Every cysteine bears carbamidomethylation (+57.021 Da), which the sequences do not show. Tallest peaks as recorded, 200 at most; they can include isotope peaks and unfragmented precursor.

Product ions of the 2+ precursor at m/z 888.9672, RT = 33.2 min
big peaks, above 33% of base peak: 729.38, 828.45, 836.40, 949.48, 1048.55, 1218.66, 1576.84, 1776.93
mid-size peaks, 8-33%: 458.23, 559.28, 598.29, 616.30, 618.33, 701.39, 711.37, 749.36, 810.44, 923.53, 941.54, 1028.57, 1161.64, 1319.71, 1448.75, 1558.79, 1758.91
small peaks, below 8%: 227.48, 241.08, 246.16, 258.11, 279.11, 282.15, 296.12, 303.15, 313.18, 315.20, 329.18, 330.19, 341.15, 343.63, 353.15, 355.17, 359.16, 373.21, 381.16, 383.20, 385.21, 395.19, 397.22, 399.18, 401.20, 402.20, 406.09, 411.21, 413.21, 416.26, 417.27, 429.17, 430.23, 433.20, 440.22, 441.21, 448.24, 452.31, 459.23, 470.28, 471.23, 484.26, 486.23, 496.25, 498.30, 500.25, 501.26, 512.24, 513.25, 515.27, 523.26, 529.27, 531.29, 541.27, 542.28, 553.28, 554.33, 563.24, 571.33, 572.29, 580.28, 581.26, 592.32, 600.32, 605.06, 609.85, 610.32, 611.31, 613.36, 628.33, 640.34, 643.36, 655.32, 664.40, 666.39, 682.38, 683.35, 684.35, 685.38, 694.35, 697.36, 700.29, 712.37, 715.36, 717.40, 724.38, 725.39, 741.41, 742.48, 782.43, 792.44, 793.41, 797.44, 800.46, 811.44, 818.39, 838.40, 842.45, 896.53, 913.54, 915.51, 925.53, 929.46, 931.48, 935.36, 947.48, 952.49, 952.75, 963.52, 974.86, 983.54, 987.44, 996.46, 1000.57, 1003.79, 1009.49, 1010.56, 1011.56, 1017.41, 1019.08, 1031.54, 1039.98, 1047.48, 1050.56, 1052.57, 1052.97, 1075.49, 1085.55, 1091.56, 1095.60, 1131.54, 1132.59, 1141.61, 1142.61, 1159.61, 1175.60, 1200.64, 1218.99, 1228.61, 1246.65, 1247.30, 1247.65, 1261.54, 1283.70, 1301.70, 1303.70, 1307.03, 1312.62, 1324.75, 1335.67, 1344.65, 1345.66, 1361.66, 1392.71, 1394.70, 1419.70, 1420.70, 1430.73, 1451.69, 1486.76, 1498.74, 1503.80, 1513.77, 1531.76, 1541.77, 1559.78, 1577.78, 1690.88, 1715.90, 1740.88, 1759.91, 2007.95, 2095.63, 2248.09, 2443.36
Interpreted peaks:
246.16  y2 +AR
416.26  y4 +GI
531.29  y5 +D
618.33  y6 +S
749.36  y7 +M
836.40  y8 +S
949.48  y9 +L
1048.55  y10 +V
1161.64  y11 +I
1218.66  y12 +G
1319.71  y13 +T
1448.75  y14 +E
329.18  b3 +SLQ
458.23  b4 +E
559.28  b5 +T
616.30  b6 +G
729.38  b7 +I
828.45  b8 +V
941.54  b9 +L
1028.57  b10 +S
1159.61  b11 +M
1246.65  b12 +S
600.32  y6-H2O
818.39  y8-H2O
1200.64  y12-H2O
1301.70  y13-H2O
1430.73  y14-H2O
1558.79  y15-H2O
1559.78  y15-NH3
440.22  b4-H2O
541.27  b5-H2O
598.29  b6-H2O
711.37  b7-H2O
810.44  b8-H2O
923.53  b9-H2O
1010.56  b10-H2O
1141.61  b11-H2O
1344.65  b13-NH3
1513.77  b15-H2O
430.23  a4
701.39  a7
800.46  a8
913.54  a9
1000.57  a10
1776.93  prec
258.11  QE internal
330.19  b3 13C
459.23  b4 13C
712.37  b7-H2O 13C
1011.56  b10-H2O 13C
1142.61  b11-H2O 13C
1247.65  b12 13C
1345.66  b13-NH3 13C
Sequence: SLQETGIVLSMSDGIAR
P(correct): 0.99
Close rivals: -
Formula: C74H129N21O27S
Calculated monoisotopic mass: 1775.9087 Da
Mass error: +6.2 ppm
Share of listed intensity explained: 78%
Bonds covered: 12 of 16
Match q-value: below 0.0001

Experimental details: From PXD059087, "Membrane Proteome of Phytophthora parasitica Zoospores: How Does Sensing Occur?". The sample material stems from Phytophthora nicotianae. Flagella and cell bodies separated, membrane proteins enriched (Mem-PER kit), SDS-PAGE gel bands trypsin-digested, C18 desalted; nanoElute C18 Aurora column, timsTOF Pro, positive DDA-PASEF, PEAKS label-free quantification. Experimental condition: material: zoospore flagella membrane fraction; time: zoospore stage; medium: V8 liquid medium, then 2% water agar for 7 days, zoospores released in water; extract: membrane-enriched (Mem-PER), SDS-PAGE gel band in-gel tryptic digest. The peptides result from digestion with trypsin. Acquired on timsTOF Pro.